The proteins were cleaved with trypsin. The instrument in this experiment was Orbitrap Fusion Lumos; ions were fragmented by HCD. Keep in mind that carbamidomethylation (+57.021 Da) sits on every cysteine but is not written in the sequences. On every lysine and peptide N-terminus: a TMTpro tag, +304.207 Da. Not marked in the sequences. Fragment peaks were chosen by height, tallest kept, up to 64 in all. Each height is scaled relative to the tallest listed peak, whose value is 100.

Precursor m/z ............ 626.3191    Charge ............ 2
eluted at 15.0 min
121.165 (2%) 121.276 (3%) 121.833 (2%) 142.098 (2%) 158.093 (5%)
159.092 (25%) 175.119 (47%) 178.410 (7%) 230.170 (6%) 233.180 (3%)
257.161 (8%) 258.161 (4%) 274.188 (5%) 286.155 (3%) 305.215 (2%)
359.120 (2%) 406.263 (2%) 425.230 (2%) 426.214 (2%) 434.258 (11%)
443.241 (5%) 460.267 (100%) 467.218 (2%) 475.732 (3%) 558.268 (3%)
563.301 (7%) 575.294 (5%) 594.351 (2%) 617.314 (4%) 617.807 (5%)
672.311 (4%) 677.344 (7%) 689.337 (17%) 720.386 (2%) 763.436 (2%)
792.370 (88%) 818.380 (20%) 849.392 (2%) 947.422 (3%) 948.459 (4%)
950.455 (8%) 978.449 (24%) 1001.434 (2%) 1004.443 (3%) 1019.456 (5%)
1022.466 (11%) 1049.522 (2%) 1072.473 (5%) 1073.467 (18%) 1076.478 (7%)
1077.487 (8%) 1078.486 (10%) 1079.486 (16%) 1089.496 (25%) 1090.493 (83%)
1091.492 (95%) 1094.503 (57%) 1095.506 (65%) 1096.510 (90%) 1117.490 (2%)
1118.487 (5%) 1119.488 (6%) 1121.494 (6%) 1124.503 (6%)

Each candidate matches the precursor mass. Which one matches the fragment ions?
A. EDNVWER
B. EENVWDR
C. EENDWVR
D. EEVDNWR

Candidate C: EENDWVR. The number of matched b and y ions is 4 for A, 7 for B, 11 for C and 5 for D.

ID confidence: 99%
Explained peaks: y1 (175.119); y2 (274.188); y3 (460.267); y4 (575.294); y5 (689.337); y6 (818.380); b1 (434.258); b2 (563.301); b3 (677.344); b4 (792.370); b5 (978.449); y1-NH3 (158.093); y2-NH3 (257.161); y3-NH3 (443.241); y4-NH3 (558.268); y5-NH3 (672.311); a1 (406.263); a5 (950.455); precursor-H2O^2+ (617.314); precursor-NH3^2+ (617.807); internal END (359.120); immonium W (159.092); intact tag (305.215)